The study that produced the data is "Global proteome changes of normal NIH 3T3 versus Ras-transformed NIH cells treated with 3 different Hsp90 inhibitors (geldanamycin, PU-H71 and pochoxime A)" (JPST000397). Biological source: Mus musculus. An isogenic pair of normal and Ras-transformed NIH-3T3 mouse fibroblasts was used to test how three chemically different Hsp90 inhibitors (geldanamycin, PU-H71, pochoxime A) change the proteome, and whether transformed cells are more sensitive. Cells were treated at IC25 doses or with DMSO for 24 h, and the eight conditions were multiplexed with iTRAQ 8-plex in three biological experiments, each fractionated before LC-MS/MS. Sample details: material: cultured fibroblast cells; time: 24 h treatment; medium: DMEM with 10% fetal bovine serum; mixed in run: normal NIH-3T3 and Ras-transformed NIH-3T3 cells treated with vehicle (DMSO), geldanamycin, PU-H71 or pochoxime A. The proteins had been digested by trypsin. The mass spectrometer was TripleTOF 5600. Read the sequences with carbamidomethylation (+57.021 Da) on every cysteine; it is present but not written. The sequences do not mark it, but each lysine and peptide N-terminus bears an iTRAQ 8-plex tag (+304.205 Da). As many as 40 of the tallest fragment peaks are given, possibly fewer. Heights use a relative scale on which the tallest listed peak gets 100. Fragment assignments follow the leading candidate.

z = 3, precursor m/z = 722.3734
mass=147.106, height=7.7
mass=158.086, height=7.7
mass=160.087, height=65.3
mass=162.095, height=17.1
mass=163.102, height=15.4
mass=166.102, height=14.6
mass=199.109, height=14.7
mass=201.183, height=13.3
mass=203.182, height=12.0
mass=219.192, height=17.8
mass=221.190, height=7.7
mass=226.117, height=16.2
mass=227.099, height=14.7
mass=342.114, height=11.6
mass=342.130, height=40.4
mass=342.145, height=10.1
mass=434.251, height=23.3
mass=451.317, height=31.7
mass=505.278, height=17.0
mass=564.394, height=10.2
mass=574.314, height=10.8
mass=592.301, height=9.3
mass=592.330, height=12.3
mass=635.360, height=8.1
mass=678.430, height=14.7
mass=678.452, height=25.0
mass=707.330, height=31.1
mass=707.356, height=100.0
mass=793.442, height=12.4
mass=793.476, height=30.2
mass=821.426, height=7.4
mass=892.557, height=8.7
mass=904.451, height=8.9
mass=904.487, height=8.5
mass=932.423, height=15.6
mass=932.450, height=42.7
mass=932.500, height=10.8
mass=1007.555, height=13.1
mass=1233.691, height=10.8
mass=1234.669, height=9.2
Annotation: 707.356 -> b(4)+, 932.450 -> b(6)+, 342.130 -> internal-PED, 451.317 -> y(1)+, 793.476 -> y(5)+, 678.452 -> y(4)+, 434.251 -> b(1)+, 226.117 -> internal-PQ, 1007.555 -> y(7)+, 592.330 -> b(3)+, 574.314 -> b(3)-H2O+, 564.394 -> y(2)+, 892.557 -> y(6)+
Best hit: EASDPQPEDVDGGLK
Conf.: 0.99
Monoisotopic mass: 2164.1109 Da | Mass error: -5.8 ppm | Cleavages seen: 10 of 14 | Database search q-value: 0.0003 | Source protein: F-actin-capping protein subunit alpha-1 (Capza1, P47753) | Position in protein: 104-118 | Taxon: Mus musculus | Measured neutral mass: 2164.098 Da | Residues the ladder does not order: A2-S3, P5-Q6, P7-E8